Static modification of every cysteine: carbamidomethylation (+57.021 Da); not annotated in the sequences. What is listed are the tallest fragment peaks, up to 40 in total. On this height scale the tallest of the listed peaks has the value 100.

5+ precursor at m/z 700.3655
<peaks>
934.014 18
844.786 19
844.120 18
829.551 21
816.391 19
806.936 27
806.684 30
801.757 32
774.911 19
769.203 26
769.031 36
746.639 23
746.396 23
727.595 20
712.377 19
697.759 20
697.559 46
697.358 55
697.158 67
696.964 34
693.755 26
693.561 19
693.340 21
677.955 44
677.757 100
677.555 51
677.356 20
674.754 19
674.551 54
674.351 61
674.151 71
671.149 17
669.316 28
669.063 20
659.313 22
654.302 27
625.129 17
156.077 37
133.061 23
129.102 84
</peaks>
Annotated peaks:
133.061,y1+ +N
934.014,y15++
844.120,y21+++
677.356,y27^5
654.302,b5+
816.391,b13++
696.964,precursor-NH3^5
677.555,y27^5 13C
677.757,y27^5 13C2
677.955,y27^5 13C3
697.158,precursor-NH3^5 13C
697.358,precursor-NH3^5 13C2
697.559,precursor-NH3^5 13C3
Sequences that fit:
1. DCKIHWQKSGDYLCVKVDRYSKVKKDKN [60%]
2. none of these [40%]
Precursor neutral mass: 3496.791 Da

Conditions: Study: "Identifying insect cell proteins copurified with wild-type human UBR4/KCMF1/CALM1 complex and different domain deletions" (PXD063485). This sample is of Trichoplusia ni origin. The sample: strain: High Five cells; material: purified recombinant human UBR4/KCMF1/CALM1 complex with copurified insect proteins; extract: HisTrap affinity and size-exclusion purification. Enzymatic digestion was performed using Asp-N. Instrument: Orbitrap Exploris 480 (fragmentation by HCD).